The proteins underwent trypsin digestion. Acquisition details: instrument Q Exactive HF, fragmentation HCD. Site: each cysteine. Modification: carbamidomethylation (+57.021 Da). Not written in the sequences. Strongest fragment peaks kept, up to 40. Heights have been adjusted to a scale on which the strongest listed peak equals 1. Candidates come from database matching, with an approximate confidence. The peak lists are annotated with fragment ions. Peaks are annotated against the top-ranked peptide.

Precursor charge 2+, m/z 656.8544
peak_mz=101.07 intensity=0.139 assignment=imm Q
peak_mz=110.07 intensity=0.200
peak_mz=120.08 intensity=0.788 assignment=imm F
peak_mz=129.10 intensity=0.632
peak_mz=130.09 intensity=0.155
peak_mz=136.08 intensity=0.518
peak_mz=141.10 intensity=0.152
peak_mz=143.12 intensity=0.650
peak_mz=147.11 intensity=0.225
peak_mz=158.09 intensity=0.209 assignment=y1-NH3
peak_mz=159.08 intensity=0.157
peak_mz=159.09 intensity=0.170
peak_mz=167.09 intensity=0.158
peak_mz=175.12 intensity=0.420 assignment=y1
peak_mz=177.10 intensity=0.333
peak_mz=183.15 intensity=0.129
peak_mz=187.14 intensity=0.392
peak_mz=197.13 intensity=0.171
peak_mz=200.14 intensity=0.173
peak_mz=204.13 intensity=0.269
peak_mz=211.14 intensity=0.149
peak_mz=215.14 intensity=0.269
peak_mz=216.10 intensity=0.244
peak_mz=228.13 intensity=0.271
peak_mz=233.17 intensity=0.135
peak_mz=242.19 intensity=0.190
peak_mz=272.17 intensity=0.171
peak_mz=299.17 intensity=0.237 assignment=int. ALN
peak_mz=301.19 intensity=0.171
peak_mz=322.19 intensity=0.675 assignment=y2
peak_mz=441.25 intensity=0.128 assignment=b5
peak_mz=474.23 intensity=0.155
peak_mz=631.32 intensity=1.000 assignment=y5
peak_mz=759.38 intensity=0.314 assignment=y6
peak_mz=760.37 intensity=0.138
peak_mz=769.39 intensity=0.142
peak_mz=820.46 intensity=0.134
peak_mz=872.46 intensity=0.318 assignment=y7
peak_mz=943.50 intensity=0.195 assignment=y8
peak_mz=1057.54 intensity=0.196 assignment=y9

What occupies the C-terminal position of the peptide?
Arginine, i.e. R.

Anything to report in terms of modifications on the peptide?
Nope.

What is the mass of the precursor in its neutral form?
The value is 1311.694 Da, the product of (m/z − 1.00728) and 2.

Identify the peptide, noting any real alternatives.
{"AALNALQPPDFR": "99%"}

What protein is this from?
Vacuolar ATPase assembly integral membrane protein VMA21 (A0A3Q2IB77), residues 192 to 203.

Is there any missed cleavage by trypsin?
No site was missed.

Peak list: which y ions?
y1, y2, y5, y6, y7, y8 and y9.